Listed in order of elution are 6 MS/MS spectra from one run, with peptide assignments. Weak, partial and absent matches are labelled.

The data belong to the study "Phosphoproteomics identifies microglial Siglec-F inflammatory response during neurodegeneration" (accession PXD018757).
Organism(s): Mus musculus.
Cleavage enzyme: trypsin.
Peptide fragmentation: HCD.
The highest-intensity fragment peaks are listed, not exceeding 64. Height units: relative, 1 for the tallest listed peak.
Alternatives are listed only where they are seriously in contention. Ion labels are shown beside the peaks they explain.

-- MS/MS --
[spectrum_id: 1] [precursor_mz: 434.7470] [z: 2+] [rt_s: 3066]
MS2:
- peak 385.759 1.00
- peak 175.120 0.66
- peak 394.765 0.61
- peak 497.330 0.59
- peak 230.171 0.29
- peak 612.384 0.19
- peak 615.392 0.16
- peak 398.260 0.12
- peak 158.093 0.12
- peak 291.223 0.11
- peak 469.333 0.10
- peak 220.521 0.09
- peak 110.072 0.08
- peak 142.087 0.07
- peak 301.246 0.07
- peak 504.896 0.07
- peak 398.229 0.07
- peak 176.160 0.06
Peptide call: no confident match
Observed mass: 867.479 Da

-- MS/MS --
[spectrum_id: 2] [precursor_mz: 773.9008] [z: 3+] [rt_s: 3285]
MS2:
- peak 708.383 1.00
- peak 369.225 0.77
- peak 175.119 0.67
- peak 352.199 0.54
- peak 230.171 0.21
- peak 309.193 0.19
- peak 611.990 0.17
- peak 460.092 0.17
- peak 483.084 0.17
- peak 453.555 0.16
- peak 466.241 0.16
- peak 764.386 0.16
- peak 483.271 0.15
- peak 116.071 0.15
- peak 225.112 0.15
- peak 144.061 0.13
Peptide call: none found
Observed mass: 2318.681 Da

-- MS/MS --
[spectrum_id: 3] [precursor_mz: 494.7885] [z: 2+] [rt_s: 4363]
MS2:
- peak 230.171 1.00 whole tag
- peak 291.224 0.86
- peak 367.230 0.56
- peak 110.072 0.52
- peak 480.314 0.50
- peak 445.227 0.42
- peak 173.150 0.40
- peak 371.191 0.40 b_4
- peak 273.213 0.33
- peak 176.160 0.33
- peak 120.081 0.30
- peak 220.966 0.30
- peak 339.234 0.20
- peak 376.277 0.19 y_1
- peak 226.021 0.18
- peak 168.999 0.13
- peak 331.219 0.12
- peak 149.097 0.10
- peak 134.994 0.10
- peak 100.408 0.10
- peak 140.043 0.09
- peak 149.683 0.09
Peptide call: [+42.0106]-AGSLGGQK[+229.1629]
Chance of being right: 0.35
Other possibilities: something unlisted (prob. 0.65)
Observed mass: 987.562 Da

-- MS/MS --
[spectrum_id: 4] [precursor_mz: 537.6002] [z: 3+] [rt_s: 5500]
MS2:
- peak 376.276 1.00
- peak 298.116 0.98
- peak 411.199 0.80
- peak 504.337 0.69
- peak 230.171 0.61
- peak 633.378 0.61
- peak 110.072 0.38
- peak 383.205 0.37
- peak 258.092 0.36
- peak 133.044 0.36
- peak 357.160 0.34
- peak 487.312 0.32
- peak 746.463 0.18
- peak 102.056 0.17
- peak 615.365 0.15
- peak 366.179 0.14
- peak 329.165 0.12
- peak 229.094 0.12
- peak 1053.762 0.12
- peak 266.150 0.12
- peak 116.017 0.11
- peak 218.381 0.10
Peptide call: unidentified
Observed mass: 1609.779 Da

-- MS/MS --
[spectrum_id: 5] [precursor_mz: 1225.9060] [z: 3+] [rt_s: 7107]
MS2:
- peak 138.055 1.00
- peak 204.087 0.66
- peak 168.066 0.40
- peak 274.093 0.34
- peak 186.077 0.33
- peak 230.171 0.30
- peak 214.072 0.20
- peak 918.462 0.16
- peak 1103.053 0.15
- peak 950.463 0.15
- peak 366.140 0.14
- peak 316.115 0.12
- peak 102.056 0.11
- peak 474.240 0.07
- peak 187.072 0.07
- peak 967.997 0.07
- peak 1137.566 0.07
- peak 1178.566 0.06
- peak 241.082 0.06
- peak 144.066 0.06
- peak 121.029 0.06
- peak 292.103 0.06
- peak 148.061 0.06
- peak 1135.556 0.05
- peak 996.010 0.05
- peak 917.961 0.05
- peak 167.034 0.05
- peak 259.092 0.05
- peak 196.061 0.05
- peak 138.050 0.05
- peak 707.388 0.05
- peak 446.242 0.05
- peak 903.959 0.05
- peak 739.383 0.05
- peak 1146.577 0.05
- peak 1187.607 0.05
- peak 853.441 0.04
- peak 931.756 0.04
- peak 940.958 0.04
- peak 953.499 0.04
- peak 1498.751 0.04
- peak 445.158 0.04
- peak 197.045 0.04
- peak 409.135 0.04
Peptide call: no confident match
Observed mass: 3674.696 Da

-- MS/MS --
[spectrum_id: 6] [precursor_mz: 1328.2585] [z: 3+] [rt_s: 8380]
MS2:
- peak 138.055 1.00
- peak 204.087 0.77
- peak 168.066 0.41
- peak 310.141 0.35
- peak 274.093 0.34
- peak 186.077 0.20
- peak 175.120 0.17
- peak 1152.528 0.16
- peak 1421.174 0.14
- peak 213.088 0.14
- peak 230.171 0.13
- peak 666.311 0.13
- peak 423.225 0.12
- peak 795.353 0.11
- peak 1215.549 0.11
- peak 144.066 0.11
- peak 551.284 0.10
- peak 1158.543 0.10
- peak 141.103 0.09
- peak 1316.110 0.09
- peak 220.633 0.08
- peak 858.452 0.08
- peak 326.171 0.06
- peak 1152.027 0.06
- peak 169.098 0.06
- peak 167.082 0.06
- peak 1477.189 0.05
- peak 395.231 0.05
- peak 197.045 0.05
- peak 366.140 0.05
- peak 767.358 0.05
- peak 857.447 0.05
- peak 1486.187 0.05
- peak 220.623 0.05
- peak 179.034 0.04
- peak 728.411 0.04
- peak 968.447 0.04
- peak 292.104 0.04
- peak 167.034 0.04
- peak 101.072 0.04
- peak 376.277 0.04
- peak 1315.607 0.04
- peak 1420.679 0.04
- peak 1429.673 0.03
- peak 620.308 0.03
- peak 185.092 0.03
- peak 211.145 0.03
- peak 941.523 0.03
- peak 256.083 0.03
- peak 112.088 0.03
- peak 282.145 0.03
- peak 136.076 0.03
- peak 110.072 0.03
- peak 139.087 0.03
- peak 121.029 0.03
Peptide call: no confident match
Observed mass: 3981.754 Da